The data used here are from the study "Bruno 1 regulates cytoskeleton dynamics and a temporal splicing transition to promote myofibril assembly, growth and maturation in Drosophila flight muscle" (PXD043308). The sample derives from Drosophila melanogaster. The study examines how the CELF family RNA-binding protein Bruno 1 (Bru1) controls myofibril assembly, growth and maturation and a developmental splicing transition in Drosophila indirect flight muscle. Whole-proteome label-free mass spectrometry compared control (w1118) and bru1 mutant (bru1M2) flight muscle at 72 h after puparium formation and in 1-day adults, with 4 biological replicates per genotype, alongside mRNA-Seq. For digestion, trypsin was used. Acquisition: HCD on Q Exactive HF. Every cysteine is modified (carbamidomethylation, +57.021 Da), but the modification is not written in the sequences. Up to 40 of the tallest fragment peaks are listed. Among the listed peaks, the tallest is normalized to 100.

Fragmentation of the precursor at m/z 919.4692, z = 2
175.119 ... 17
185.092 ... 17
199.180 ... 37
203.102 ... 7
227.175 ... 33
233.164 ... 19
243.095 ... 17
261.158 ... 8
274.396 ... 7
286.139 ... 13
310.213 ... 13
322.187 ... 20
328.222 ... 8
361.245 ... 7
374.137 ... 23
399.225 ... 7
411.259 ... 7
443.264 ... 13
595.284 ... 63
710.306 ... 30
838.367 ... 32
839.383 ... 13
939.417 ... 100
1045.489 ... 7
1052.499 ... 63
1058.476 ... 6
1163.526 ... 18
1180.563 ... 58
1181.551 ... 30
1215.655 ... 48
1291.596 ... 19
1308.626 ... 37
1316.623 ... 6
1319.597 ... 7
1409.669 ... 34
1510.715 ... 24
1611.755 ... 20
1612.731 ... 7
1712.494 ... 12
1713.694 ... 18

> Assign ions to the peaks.
175.12 y1
322.19 y2
595.28 y5
710.31 y6
838.37 y7
939.42 y8
1052.50 y9
1180.56 y10
1308.63 y11
1409.67 y12
1510.72 y13
1611.76 y14
227.18 b2
328.22 b3
1163.53 y10-NH3
1291.60 y11-NH3
310.21 b3-H2O
411.26 b4-H2O
199.18 a2
185.09 int. TT-H2O
203.10 int. TT

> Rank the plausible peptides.
LLTTTQQLTQDGSEFR [99%]

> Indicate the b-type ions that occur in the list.
b2 and b3.

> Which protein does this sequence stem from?
Sodium/hydrogen exchanger (B5RIF8), residues 677 to 692; it is shared, with other genes numbering 2.

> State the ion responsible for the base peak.
m/z: 939.417 | Ion: y8 | Description: the last 8 residues (TQDGSEFR), charge 1+

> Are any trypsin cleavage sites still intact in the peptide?
No missed cleavages.